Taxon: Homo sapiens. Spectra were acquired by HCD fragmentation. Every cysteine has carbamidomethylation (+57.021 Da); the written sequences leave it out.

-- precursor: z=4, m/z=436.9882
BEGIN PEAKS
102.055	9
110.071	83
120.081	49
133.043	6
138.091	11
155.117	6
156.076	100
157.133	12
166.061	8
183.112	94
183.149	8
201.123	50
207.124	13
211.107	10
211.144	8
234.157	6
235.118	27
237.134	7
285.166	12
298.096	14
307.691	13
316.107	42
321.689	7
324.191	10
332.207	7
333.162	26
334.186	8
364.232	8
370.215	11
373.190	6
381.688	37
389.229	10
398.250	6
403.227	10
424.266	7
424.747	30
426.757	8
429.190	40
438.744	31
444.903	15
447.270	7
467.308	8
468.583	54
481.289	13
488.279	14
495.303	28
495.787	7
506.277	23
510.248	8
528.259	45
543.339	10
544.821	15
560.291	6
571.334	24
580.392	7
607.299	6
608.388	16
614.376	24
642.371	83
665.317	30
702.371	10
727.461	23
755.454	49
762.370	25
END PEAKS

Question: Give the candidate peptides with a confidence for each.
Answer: EVLAGRPLFPHVLCH
ID confidence: almost certain, 99%
Lower-ranked matches: none

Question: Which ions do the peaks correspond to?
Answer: 102.055 -> a1; 110.071 -> H immonium; 120.081 -> F immonium; 133.043 -> C(cam) immonium; 156.076 -> y1; 183.149 -> int. PL-CO; 201.123 -> a2; 207.124 -> int. PH-CO; 211.107 -> b2-H2O; 211.144 -> int. PL; 235.118 -> int. PH; 237.134 -> int. HV; 285.166 -> int. AGR; 298.096 -> y2-H2O; 316.107 -> y2; 324.191 -> b3-H2O; 333.162 -> y5²⁺; 334.186 -> int. PHV; 373.190 -> int. VLC; 381.688 -> y6²⁺; 398.250 -> int. LAGR; 424.266 -> int. GRPL; 429.190 -> y3; 444.903 -> y11³⁺; 447.270 -> int. PHVL; 468.583 -> y12³⁺; 506.277 -> y13³⁺; 510.248 -> y4-H2O; 528.259 -> y4; 560.291 -> y9²⁺; 607.299 -> int. PHVLC; 665.317 -> y5; 702.371 -> y12²⁺; 762.370 -> y6

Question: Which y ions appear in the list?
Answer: y1, y2, y3, y4, y5, y6, y9, y11, y12 and y13.

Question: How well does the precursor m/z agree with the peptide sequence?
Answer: Calc. m/z 436.9883, error -0.3 ppm.

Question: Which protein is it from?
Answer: Heterogeneous nuclear ribonucleoprotein U (HNRNPU, Q00839), residues 437 to 451.

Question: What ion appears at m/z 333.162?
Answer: m/z 333.162: y5²⁺, the last 5 residues (HVLCH), charge 2+.